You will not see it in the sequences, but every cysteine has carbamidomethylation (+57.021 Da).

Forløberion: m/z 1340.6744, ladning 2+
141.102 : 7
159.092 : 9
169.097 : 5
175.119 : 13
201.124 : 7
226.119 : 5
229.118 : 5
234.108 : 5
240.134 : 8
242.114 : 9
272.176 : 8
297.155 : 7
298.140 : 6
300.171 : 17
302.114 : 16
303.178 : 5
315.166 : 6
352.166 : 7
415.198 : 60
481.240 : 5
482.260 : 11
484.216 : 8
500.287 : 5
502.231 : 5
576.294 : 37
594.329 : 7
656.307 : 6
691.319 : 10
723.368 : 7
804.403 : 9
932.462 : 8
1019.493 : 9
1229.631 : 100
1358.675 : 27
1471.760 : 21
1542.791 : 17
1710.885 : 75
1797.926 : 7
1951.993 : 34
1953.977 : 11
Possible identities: {"LWDISNPGSPAALEPLSQLDCLQR": 0.98}
Modifications: only the fixed ones
Monoisotopic mass: 2679.3327 Da
Precursor error: +0.6 ppm
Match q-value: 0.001
Stretches of unproven order: L1-W2, I4-N6, P7-G8, P10-A11, P15-L16, C21-L22
Fragment ions: 1229.631 is y10 | 1710.885 is y15 | 415.198 is b3 | 576.294 is y4 | 1951.993 is y18 | 1358.675 is y11 | 1471.760 is y12 | 1542.791 is y13 | 300.171 is b2 | 302.114 is int. WD | 175.119 is y1 | 482.260 is int. PAALE | 691.319 is y5 | 804.403 is y6 | 242.114 is int. PGS | 1019.493 is y8 | 159.092 is imm(W) | 240.134 is int. PAA | 272.176 is a2 | 932.462 is y7 | 297.155 is int. ISN-18 | 201.124 is int. IS | 1797.926 is y16 | 141.102 is int. PA-28 | 315.166 is int. ISN | 169.097 is int. PA | 303.178 is y2 | 481.240 is int. PGSPAA | 229.118 is int. DI | 502.231 is int. WDIS

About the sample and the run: Organisms in this study: Spodoptera frugiperda and Trichoplusia ni. The digest was prepared with trypsin. Fragment peaks have been charge-reduced to 1+ wherever their charge could be determined.